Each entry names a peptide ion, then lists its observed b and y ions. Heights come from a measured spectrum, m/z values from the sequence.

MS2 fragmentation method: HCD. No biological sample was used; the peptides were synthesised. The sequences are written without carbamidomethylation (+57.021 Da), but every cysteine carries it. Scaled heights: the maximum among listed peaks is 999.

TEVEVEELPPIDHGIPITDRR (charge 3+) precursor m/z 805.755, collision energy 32
175.1190=208 (y1)
231.0975=718 (b2)
330.1660=231 (b3)
331.2201=227 (y2)
379.2194=29 (y6(2+))
459.2086=257 (b4)
532.8016=661 (y9(2+))
558.2770=47 (b5)
590.3151=30 (y10(2+))
687.3196=62 (b6)
695.3835=43 (y12(2+))
743.9099=999 (y13(2+))
757.4315=46 (y6)
800.4519=302 (y14(2+))
816.3622=37 (b7)
864.9732=206 (y15(2+))
929.4945=595 (y16(2+))
979.0287=351 (y17(2+))
1043.5500=339 (y18(2+))
1064.5959=301 (y9)
1093.0842=140 (y19(2+))
1157.6055=45 (y20(2+))

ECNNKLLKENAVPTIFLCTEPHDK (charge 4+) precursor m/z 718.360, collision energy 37
147.1128=195 (y1)
262.1397=130 (y2)
290.0805=101 (b2)
399.1987=216 (y3)
443.6898=87 (y7(2+))
496.2514=999 (y4)
625.2940=94 (y5)
657.8271=87 (b11(2+))
707.3614=106 (b12(2+))
726.3417=344 (y6)
742.3927=84 (y19(3+))
759.3454=135 (b6)
806.4116=120 (b14(2+))
814.4111=39 (y14(2+))
872.4294=185 (b7)
886.3723=558 (y7)
936.4879=56 (b16(2+))
999.4564=265 (y8)
1146.5248=164 (y9)
1413.7155=99 (b12)

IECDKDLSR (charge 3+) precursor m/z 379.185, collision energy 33
175.1190=330 (y1)
243.1339=58 (b2)
262.1510=371 (y2)
309.6821=128 (y5(2+))
367.1956=99 (y6(2+))
375.2350=787 (y3)
403.1646=7 (b3)
447.2109=451 (y7(2+))
490.2620=999 (y4)
511.7322=130 (y8(2+))
618.3569=485 (y5)
733.3839=551 (y6)
893.4146=49 (y7)

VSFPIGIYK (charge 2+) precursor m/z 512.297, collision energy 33
147.1128=85 (y1)
187.1077=329 (b2)
297.1865=4 (y5(2+))
310.1761=274 (y2)
334.1761=29 (b3)
345.7129=562 (y6(2+))
419.2471=151 (y7(2+))
423.2602=69 (y3)
431.2289=30 (b4)
480.2816=414 (y4)
544.3130=94 (b5)
593.3657=178 (y5)
690.4185=999 (y6)
837.4869=255 (y7)
924.5189=259 (y8)

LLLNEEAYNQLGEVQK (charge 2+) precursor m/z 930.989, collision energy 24
147.1128=343 (y1)
227.1754=760 (b2)
275.1714=349 (y2)
340.2595=245 (b3)
374.2398=355 (y3)
454.3024=238 (b4)
503.2824=164 (y4)
560.3038=834 (y5)
583.3450=233 (b5)
712.3876=136 (b6)
761.3626=245 (y13(2+))
817.9047=479 (y14(2+))
915.4894=859 (y8)
946.4880=162 (b8)
1078.5527=999 (y9)
1149.5898=788 (y10)
1188.5895=198 (b10)
1278.6324=635 (y11)
1301.6736=157 (b11)
1407.6750=490 (y12)
1521.7180=446 (y13)